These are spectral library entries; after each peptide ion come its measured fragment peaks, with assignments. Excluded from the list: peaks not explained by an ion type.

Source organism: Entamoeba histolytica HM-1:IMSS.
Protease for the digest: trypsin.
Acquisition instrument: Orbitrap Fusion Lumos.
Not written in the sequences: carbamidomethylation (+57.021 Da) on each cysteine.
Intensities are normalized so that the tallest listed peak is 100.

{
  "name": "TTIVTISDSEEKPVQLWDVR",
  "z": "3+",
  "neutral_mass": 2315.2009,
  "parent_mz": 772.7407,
  "mass_to_charge": [175.11, 175.12, 185.09, 185.16, 187.14, 201.12, 203.10, 213.16, 215.14, 274.19, 296.20, 298.18, 314.21, 316.19, 389.21, 415.25, 498.29, 575.29, 688.38, 743.39, 800.90, 816.44, 844.42, 900.96, 951.48, 1001.02, 1012.56, 1057.56, 1140.65, 1269.70, 1485.77, 1687.82],
  "rel_int": [26, 14, 28, 15, 23, 9, 37, 9, 11, 66, 11, 59, 8, 17, 5, 6, 5, 9, 8, 11, 8, 9, 36, 19, 48, 31, 100, 10, 16, 11, 6, 10],
  "assignment": ["a_2", "y_1", "b_2-18", "internal IV-28", "internal TI-28", "internal VT", "b_2", "internal IV", "internal TI", "y_2", "internal TIV-18", "b_3-18", "internal TIV", "b_3", "y_3", "b_4", "b_5-18", "y_4", "y_5", "y_12(2+)", "y_13(2+)", "y_6", "y_14(2+)", "y_15(2+)", "y_16(2+)", "y_17(2+)", "y_8", "y_18(2+)", "y_9", "y_10", "y_12", "y_14"]
}
Estimated confidence: 99%

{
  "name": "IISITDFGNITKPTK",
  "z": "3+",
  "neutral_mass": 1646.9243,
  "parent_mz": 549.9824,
  "mass_to_charge": [173.13, 187.14, 199.11, 199.18, 201.12, 215.14, 217.08, 227.18, 230.15, 296.20, 302.17, 345.21, 417.20, 473.31, 503.29, 560.80, 574.35, 611.33, 687.44, 711.39, 801.48, 858.50, 1005.57, 1120.60, 1221.65],
  "rel_int": [61, 10, 5, 100, 30, 9, 8, 27, 8, 7, 5, 30, 5, 8, 11, 6, 14, 19, 6, 12, 6, 25, 17, 13, 26],
  "assignment": ["internal IS-28", "internal IT-28", "internal PT", "a_2", "internal IS", "internal IT", "internal TD", "b_2", "y_2-18", "b_3-18", "internal SIT", "y_3", "internal SITD", "y_4", "y_9(2+)", "y_10(2+)", "y_5", "y_11(2+)", "y_6", "y_13(2+)", "y_7", "y_8", "y_9", "y_10", "y_11"]
}
Estimated confidence: 99%

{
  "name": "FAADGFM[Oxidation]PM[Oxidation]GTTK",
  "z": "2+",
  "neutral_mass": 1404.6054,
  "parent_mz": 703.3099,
  "mass_to_charge": [147.11, 191.12, 219.11, 244.09, 248.16, 258.11, 290.15, 302.12, 320.12, 391.16, 399.18, 405.18, 406.23, 467.16, 553.26, 586.32, 632.31, 650.32, 733.35, 797.35, 880.42, 937.44, 944.42, 1001.44, 1052.47, 1116.47, 1123.51, 1187.51, 1194.54, 1258.53],
  "rel_int": [9, 84, 100, 6, 9, 5, 13, 5, 6, 6, 5, 8, 13, 5, 5, 42, 8, 83, 19, 19, 9, 25, 8, 18, 22, 18, 29, 19, 4, 4],
  "assignment": ["y_1", "a_2", "b_2", "internal ADG", "y_2", "internal AAD", "b_3", "internal PM[Oxidation]G", "internal DGF", "internal ADGF", "y_7(2+)", "b_4", "y_4", "internal DGFM[Oxidation]", "y_5", "y_6-64", "y_6-18", "y_6", "y_7-64", "y_7", "y_8-64", "y_9-64", "y_8", "y_9", "y_10-64", "y_10", "y_11-64", "y_11", "y_12-64", "y_12"]
}
Estimated confidence: 99%

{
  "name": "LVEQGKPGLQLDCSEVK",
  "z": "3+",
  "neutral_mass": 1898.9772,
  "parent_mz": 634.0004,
  "mass_to_charge": [185.16, 186.12, 213.16, 240.10, 246.18, 258.11, 396.22, 622.29, 623.31, 715.87, 737.31, 770.89, 771.39, 835.42, 835.91, 844.42, 850.40, 978.45, 1148.56, 1245.61],
  "rel_int": [100, 34, 34, 14, 12, 9, 5, 16, 20, 11, 12, 6, 16, 14, 16, 20, 17, 8, 7, 76],
  "assignment": ["a_2", "internal GK", "b_2", "internal EQ-18", "y_2", "internal EQ", "b_8-18(2+)", "y_5", "y_11(2+)", "y_13(2+)", "y_6", "y_14-18(2+)", "y_14-17(2+)", "y_15-18(2+)", "y_15-18(2+) 13C", "y_15(2+)", "y_7", "y_8", "y_10", "y_11"]
}
Estimated confidence: 99%

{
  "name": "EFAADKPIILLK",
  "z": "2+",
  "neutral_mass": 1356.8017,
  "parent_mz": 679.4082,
  "mass_to_charge": [147.11, 211.14, 244.13, 249.12, 259.11, 260.20, 277.12, 324.23, 330.14, 348.16, 373.28, 437.31, 486.36, 505.83, 541.35, 614.89, 670.40, 696.50, 824.60, 854.44, 872.45, 939.62, 967.52, 985.53, 1010.66, 1080.61, 1081.70, 1098.62],
  "rel_int": [73, 9, 14, 100, 16, 48, 45, 18, 29, 25, 21, 17, 11, 12, 38, 20, 38, 61, 26, 11, 13, 33, 15, 29, 36, 9, 38, 18],
  "assignment": ["y_1", "internal PI", "internal DK", "a_2", "b_2-18", "y_2", "b_2", "internal PII", "b_3-18", "b_3", "y_3", "internal PIIL", "y_4", "y_9(2+)", "y_10(2+)", "y_11(2+)", "parent-18(2+)", "y_6", "y_7", "b_8-18", "b_8", "y_8", "b_9-18", "b_9", "y_9", "b_10-18", "y_10", "b_10"]
}
Estimated confidence: 99%